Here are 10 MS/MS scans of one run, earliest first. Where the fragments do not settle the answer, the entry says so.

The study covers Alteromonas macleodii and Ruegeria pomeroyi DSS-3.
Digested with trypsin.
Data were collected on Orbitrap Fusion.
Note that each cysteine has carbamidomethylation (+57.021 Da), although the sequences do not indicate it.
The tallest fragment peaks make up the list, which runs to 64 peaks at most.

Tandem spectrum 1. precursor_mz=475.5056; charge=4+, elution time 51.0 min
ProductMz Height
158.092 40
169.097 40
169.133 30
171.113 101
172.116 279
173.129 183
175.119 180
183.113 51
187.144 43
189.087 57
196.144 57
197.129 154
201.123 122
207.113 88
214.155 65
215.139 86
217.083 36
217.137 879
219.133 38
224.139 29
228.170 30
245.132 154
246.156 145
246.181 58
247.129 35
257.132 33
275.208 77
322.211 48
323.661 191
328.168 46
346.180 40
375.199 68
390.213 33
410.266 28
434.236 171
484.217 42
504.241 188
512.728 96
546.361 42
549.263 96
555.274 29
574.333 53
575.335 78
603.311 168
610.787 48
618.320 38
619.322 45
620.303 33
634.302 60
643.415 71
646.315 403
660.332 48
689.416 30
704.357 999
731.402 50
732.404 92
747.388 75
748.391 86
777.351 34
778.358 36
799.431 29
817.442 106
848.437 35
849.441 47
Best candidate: QIAYNEEHGITPATVKK
Probability correct: 60%
Observed mass: 1897.993 Da
Assignments:
mz,ion
214.155,a2
224.139,b2-H2O
275.208,y2
322.211,y6++
484.217,b8-H2O++
512.728,b9-H2O++
546.361,y5
643.415,y6
Likely interfering peptide: GLMPDGTTR (2+), giving b2 171.113, y1 175.119, y4 434.236, y5 549.263, y6 646.315, y7 777.351

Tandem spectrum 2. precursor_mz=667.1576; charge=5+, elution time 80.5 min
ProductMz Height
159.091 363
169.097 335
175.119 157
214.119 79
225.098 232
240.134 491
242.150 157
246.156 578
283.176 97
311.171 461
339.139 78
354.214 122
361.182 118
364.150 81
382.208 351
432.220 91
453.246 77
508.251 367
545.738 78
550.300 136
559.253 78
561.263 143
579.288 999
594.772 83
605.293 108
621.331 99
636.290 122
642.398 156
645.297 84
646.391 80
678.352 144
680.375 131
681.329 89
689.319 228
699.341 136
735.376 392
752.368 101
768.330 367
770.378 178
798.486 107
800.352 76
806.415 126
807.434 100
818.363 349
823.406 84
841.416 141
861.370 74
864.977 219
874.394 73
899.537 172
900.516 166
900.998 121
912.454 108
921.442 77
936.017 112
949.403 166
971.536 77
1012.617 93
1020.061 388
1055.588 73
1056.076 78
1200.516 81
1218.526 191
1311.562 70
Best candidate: AATGQAAAGAAAPAAAAPAAAGSDDLTKITGVGPAAAKK
Probability correct: 90%
Calculated monoisotopic mass: 3330.7532 Da; Observed mass: 3330.752 Da
Assignments:
mz,ion
214.119,internal AAA
240.134,internal AAP
311.171,internal AAAP
382.208,internal PAAAA
642.398,y7
680.375,y22+++
681.329,b9-H2O
699.341,b9
752.368,b10-H2O
770.378,b10
798.486,y9
807.434,y27+++
823.406,b11-H2O
841.416,b11
864.977,y18++
899.537,y10
912.454,b12
936.017,y20++
971.536,y21++
1012.617,y11
1020.061,y22++
1055.588,y23++

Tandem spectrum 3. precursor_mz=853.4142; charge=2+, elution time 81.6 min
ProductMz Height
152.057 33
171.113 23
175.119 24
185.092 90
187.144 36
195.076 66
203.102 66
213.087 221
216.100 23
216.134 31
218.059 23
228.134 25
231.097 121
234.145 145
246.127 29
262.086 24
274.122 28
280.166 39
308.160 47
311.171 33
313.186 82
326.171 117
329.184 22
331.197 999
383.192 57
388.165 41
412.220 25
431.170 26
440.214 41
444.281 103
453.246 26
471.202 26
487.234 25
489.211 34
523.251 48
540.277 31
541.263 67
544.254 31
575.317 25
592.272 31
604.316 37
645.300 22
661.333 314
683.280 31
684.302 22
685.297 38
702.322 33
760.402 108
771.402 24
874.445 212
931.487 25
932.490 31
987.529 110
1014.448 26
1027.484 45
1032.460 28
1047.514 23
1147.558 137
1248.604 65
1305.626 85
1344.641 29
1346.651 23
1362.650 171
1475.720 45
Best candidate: ETLGGTCLNVGCIPSK
Probability correct: 99%
Calculated monoisotopic mass: 1704.8175 Da; Observed mass: 1704.814 Da
Assignments:
mz,ion
171.113,internal LG
185.092,internal PS
203.102,a2
213.087,b2-H2O
216.100,internal GGT
216.134,y2-H2O
218.059,internal GC
228.134,internal LN
231.097,b2
234.145,y2
246.127,internal CL-CO
262.086,internal TC
274.122,internal CL
313.186,y3-H2O
326.171,b3-H2O
329.184,internal TLGG
331.197,y3
383.192,b4-H2O
388.165,internal CLN
431.170,internal NVGC
440.214,b5-H2O
444.281,y4
487.234,internal CLNV
489.211,internal TCLN
541.263,b6-H2O
604.316,y5
661.333,y6
760.402,y7
874.445,y8
987.529,y9
1027.484,b10-H2O
1147.558,y10
1248.604,y11
1305.626,y12
1344.641,y13-H2O
1362.650,y13

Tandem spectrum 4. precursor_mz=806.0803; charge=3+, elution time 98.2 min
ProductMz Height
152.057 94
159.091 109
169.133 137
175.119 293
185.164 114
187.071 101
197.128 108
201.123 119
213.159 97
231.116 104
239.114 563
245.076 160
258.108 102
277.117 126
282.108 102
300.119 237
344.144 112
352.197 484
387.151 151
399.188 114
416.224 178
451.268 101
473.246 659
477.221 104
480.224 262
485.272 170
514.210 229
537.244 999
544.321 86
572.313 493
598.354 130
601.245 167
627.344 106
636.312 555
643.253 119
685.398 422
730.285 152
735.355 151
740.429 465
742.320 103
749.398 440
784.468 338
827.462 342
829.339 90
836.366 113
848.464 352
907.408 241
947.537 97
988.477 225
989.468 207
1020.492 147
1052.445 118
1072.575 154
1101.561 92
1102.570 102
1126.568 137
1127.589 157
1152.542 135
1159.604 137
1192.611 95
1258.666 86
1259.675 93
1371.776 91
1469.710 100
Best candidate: AALKDAGISPSDVDEVVLVGGM(ox)TR
Probability correct: 90%
Calculated monoisotopic mass: 2415.2315 Da; Observed mass: 2415.219 Da
Assignments:
mz,ion
175.119,y1
282.108,internal PSD-H2O
300.119,internal PSD
344.144,internal VDE
387.151,internal SPSD
399.188,internal PSDV
416.224,y8-NH3++
473.246,y5-CH4SO
480.224,y4
514.210,internal PSDVD
537.244,y5
572.313,y6-CH4SO
627.344,b7
636.312,y6
643.253,internal PSDVDE
685.398,y7-CH4SO
735.355,b15++
740.429,b8
749.398,y7
784.468,y8-CH4SO
827.462,b9
848.464,y8
947.537,y9
1126.568,b12
1469.710,b15

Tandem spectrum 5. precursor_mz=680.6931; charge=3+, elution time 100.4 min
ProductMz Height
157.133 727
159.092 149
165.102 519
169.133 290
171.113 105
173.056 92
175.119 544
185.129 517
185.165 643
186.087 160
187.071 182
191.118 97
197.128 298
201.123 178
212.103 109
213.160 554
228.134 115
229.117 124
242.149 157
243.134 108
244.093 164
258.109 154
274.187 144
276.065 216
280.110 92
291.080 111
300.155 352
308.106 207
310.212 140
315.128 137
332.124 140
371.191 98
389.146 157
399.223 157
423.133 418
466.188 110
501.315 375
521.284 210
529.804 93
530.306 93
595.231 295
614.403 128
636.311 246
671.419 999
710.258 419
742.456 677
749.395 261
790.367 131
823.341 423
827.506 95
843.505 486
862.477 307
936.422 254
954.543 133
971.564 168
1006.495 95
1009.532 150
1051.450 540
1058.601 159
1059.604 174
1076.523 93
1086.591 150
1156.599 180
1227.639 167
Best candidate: VLADLEGANADQTAGINIVR
Probability correct: 99%
Calculated monoisotopic mass: 2039.0647 Da; Observed mass: 2039.057 Da
Assignments:
mz,ion
175.119,y1
185.165,a2
213.160,b2
242.149,internal AGI
258.109,internal EGA
274.187,y2
300.155,internal LAD
315.128,internal ADQ
399.223,b4
501.315,y4
614.403,y5
671.419,y6
742.456,y7
843.505,y8
954.543,y9-NH3
971.564,y9
1086.591,y10
Likely interfering peptide: ALADAGAELAFSYQGDALKK (3+), giving b2 185.129, b4 371.191, y9 1009.532, y10 1156.599, y11 1227.639

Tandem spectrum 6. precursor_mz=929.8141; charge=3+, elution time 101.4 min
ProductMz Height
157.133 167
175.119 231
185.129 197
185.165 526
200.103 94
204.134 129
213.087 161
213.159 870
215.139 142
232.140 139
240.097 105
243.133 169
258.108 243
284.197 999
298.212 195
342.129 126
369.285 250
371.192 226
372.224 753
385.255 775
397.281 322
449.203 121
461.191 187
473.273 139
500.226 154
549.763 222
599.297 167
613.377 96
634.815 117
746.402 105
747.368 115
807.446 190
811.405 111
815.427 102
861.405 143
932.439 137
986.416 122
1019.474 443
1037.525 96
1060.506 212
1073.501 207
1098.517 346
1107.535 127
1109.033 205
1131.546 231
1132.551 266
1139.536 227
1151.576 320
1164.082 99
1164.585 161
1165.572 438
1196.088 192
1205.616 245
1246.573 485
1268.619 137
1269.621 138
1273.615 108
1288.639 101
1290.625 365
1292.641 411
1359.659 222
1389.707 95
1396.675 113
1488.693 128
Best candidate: VLAILGDM(ox)VTTDHISPAGSFATTTPAGK
Probability correct: 90%
Calculated monoisotopic mass: 2786.4160 Da; Observed mass: 2786.420 Da
Assignments:
mz,ion
185.165,a2
204.134,y2
213.159,b2
284.197,b3
298.212,internal LAI
369.285,a4
371.192,internal TTPA
372.224,y4
397.281,b4
449.203,internal M(ox)VTT
473.273,y5
746.402,y8
1037.525,y11
1107.535,y23-CH4SO++
1139.536,y23++
1205.616,y13
1292.641,y14
Likely interfering peptide: AASRPVNDSAEVAQVGTISANGESEIGR (3+), giving y1 175.119, y2 232.140, y7 747.368, b8 811.405, y8 861.405, y9 932.439, y10 1019.474, b11 1098.517, y11 1132.551, b13 1268.619, y13 1290.625, b14 1396.675

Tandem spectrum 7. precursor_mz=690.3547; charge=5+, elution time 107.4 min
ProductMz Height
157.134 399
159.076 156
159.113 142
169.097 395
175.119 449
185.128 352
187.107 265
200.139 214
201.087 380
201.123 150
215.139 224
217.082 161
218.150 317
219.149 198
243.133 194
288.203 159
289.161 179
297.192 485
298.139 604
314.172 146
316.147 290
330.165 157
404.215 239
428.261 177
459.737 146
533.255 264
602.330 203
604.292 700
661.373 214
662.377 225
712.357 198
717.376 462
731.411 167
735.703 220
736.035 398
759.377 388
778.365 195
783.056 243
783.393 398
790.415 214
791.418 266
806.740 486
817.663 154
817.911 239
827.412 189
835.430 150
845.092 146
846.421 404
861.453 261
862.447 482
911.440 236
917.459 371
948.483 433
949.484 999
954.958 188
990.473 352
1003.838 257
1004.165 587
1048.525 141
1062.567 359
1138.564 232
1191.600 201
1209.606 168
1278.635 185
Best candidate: AAPAKPAPSRDEASEAEIRAGEAAALAELAEADAK
Probability correct: 90%
Calculated monoisotopic mass: 3446.7278 Da; Observed mass: 3446.737 Da
Assignments:
mz,ion
200.139,y2-H2O
201.123,y2-NH3
218.150,y2
297.192,internal PAK
314.172,internal AEI
316.147,y3-NH3
404.215,y4
533.255,y5
604.292,y6
717.376,y7
735.703,b22+++
736.035,b22+++ isotope
759.377,b23+++
783.056,b24+++
783.393,b24+++ isotope
806.740,b25+++
846.421,y8
917.459,y9
1003.838,y30+++
1004.165,y30+++ isotope
1062.567,b11
1138.564,b23++
1191.600,b12
1209.606,b25++

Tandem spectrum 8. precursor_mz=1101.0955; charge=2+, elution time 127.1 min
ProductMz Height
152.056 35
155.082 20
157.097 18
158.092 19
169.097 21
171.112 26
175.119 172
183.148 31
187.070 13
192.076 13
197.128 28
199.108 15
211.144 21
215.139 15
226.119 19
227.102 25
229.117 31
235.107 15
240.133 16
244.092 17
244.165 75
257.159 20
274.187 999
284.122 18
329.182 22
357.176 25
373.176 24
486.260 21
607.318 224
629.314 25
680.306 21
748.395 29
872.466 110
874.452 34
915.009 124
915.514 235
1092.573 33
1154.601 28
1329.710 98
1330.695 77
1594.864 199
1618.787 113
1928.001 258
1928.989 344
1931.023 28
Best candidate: GVTDLMVRPGLINLDFADVR
Probability correct: 90%
Calculated monoisotopic mass: 2200.1674 Da; Observed mass: 2200.176 Da
Assignments:
mz,ion
155.082,internal PG
157.097,b2
158.092,y1-NH3
171.112,internal GL
175.119,y1
187.070,internal AD
229.117,internal DL
240.133,b3-H2O
257.159,y2-NH3
274.187,y2
373.176,b4
486.260,b5
607.318,y5
872.466,b8
915.009,y16++
915.514,y16++ isotope
1092.573,prec-NH3++
1329.710,y12
1594.864,b15
1928.001,b18
1928.989,b18 isotope

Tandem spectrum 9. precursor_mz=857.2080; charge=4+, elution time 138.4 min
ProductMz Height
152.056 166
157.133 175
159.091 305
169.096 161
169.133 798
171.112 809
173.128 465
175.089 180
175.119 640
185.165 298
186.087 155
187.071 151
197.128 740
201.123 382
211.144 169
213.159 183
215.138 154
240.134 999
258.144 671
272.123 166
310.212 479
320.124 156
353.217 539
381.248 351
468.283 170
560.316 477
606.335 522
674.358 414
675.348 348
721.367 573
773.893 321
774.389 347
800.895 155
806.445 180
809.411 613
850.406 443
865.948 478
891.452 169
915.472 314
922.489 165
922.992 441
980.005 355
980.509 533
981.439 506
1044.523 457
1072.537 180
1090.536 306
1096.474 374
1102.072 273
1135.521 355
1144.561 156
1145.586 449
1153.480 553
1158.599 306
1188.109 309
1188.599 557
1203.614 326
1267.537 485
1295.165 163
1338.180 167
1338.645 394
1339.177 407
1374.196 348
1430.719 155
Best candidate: AVSIPVIASGGVSSLEDLIALRDCGASLNGAISGR
Probability correct: 90%
Calculated monoisotopic mass: 3424.7984 Da; Observed mass: 3424.803 Da
Assignments:
mz,ion
171.112,b2
175.119,y1
240.134,b3-H2O
258.144,b3
310.212,internal IPV
353.217,b4-H2O
381.248,internal PVIA
468.283,b5
560.316,y6
674.358,y7
773.893,y15++
774.389,y15++ isotope
800.895,y16-NH3++
809.411,y16++
865.948,y17++
922.489,y18++
980.005,y19++
980.509,y19++ isotope
1044.523,y20++
1144.561,y12-H2O
1188.109,y23++
1338.180,y27++

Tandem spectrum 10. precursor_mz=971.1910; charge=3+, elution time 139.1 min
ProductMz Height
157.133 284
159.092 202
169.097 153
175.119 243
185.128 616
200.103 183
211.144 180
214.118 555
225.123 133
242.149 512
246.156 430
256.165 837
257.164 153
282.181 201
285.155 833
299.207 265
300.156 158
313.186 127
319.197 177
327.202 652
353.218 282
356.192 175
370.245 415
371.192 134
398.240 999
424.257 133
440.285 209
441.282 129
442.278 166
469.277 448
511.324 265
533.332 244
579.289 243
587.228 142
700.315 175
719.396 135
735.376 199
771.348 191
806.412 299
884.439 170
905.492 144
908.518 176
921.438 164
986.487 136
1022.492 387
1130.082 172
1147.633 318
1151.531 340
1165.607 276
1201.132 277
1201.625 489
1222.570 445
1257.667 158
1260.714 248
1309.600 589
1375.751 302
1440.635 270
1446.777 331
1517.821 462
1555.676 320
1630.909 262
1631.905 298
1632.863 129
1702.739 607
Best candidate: IAAAALAADDVDALLAADLGGKSVADTLTAK
Probability correct: 99%
Calculated monoisotopic mass: 2910.5550 Da; Observed mass: 2910.551 Da
Assignments:
mz,ion
157.133,a2
185.128,b2
214.118,internal AAA
256.165,b3
285.155,internal AAAA
299.207,a4
300.156,internal DAL
319.197,y3
327.202,b4
370.245,a5
371.192,internal LAAD
398.240,b5
511.324,b6
533.332,y5
719.396,y7
905.492,y9
1130.082,y23++
1147.633,y12
1165.607,y24++
1201.132,y25++
1201.625,y25++ isotope
1257.667,y26++
1260.714,y13
1375.751,y14
1446.777,y15
1517.821,y16
1630.909,y17
1631.905,y17 isotope